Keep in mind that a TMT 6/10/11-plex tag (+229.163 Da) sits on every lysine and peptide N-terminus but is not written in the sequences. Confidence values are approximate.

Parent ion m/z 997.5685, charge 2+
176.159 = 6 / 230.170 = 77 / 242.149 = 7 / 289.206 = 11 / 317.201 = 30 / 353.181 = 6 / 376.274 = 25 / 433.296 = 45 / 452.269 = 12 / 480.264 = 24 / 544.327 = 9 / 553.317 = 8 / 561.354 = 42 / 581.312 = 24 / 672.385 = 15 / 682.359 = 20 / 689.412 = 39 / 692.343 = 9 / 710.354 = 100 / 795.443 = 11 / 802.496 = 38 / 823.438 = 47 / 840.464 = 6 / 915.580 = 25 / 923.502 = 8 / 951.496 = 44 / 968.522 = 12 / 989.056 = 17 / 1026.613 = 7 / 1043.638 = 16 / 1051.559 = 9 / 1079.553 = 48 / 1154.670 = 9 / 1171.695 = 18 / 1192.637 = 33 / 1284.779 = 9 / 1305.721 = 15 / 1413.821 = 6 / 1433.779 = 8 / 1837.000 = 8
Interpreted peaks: y1 376.274, y2 433.296, y3 561.354, y4 689.412, y5 802.496, y6 915.580, y7 1043.638, y8 1171.695, y9 1284.779, y10 1413.821, b1 317.201, b2 480.264, b3 581.312, b4 710.354, b5 823.438, b6 951.496, b7 1079.553, b8 1192.637, b9 1305.721, b10 1433.779, y3-NH3 544.327, y4-NH3 672.385, y7-NH3 1026.613, y8-NH3 1154.670, b4-H2O 692.343, a1 289.206, a2 452.269, a3 553.317, a4 682.359, a5 795.443, a6 923.502, a7 1051.559, prec-NH3^2 989.056, internal IQ 242.149, intact tag 230.170
Proposed peptides:
#1 SYTEIQQLLQQGK (99%)
Formula: C83[13C]8H150N20[15N]2O27
Precursor mass error: -1.3 ppm
From protein: GTPase-activating protein skywalker (sky, Q9VIH7)
Position in protein: 58-70
Precursor neutral mass: 1993.122 Da
Order not fixed by the main ion series: none

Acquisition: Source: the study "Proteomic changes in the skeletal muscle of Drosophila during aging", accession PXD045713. Taxonomy: Drosophila melanogaster. Recorded for this sample: run type: fraction series; strain: w1118; material: thorax (skeletal muscle), male; mixed conditions: age 1 week and 8 weeks; fraction: 2. The protein sample was treated with trypsin for digestion. Acquisition details: instrument Orbitrap Fusion, fragmentation HCD.